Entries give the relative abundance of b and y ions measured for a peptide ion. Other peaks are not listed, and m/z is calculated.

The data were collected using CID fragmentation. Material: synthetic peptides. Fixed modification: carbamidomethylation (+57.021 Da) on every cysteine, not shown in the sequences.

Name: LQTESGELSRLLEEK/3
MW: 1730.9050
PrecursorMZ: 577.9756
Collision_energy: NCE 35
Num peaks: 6
242.150 9 b2
276.155 2 y2
631.366 5 y5
695.365 8 y12^2
745.888 100 y13^2
809.918 5 y14^2

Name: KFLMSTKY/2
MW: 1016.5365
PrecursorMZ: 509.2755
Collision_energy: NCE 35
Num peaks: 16
182.081 91 y1
276.171 14 b2
310.176 11 y2
371.694 11 y6^2
389.255 18 b3
411.224 7 y3
418.739 18 b7^2
445.228 2 y7^2
498.256 32 y4
520.295 23 b4
607.327 9 b5
629.296 27 y5
708.375 52 b6
742.380 61 y6
836.470 95 b7
889.449 100 y7

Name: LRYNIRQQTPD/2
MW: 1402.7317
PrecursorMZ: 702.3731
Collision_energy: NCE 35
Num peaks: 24
231.098 50 y2
270.192 26 b2
332.145 16 y3
408.746 28 b6^2
429.227 4 y7^2
433.256 6 b3
460.204 2 y4
472.775 22 b7^2
486.249 4 y8^2
536.804 50 b8^2
547.299 30 b4
567.781 4 y9^2
587.328 100 b9^2
588.262 32 y5
635.854 60 b10^2
645.831 76 y10^2
660.383 36 b5
744.363 24 y6
816.484 30 b6
857.448 30 y7
944.542 6 b7
971.490 20 y8
1072.601 4 b8
1134.554 76 y9

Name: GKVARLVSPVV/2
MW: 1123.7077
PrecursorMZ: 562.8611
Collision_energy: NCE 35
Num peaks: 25
186.124 4 b2
217.155 3 y2
285.192 4 b3
313.211 6 b6^2
314.207 21 y3
356.229 2 b4
385.250 2 y7^2
401.239 31 y4
406.261 2 b8^2
420.769 1 y8^2
454.787 27 b9^2
470.303 5 y9^2
500.308 3 y5
504.322 100 b10^2
512.330 5 b5
534.350 14 y10^2
613.392 2 y6
625.414 4 b6
724.483 73 b7
769.493 10 y7
811.515 30 b8
840.530 13 y8
908.568 5 b9
939.599 20 y9
1007.636 4 b10

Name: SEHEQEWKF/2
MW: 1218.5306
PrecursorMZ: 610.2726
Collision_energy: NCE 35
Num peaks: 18
217.082 2 b2
294.181 15 y2
305.155 3 y4^2
306.125 2 b5^2
354.141 9 b3
433.706 1 y6^2
463.686 5 b7^2
480.261 36 y3
483.183 12 b4
502.235 100 y7^2
527.733 34 b8^2
566.757 7 y8^2
737.362 8 y5
740.285 59 b6
866.404 14 y6
926.364 95 b7
1003.463 7 y7
1054.459 6 b8

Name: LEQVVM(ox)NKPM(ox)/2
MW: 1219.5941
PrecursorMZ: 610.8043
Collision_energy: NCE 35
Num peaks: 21
243.134 11 b2
263.106 30 y2
326.643 5 y5^2
371.193 32 b3
376.177 6 y6^2
391.201 15 y3
425.712 3 y7^2
470.261 33 b4
479.755 2 b8^2
489.741 100 y8^2
505.244 40 y4
528.281 5 b9^2
554.262 9 y9^2
569.329 36 b5
652.279 84 y5
716.365 21 b6
751.348 93 y6
830.408 9 b7
850.416 44 y7
958.503 35 b8
978.475 14 y8

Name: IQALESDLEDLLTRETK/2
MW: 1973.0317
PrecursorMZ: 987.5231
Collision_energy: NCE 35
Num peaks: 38
313.187 13 b3
377.203 1 y3
426.271 5 b4
488.277 2 y8^2
533.304 11 y4
555.314 8 b5
609.340 5 y10^2
634.352 25 y5
642.346 3 b6
666.854 1 y11^2
710.370 9 y12^2
747.436 32 y6
757.373 16 b7
774.891 6 y13^2
799.425 3 b14^2
831.433 25 y14^2
860.520 100 y7
863.947 3 b15^2
866.952 67 y15^2
870.457 9 b8
914.470 4 b16^2
930.981 12 y16^2
975.547 31 y8
999.499 5 b9
1104.589 29 y9
1114.526 33 b10
1217.674 77 y10
1227.610 7 b11
1332.701 23 y11
1340.694 4 b12
1419.733 67 y12
1441.742 1 b13
1548.775 39 y13
1597.843 10 b14
1661.859 14 y14
1726.886 28 b15
1732.896 27 y15
1827.933 6 b16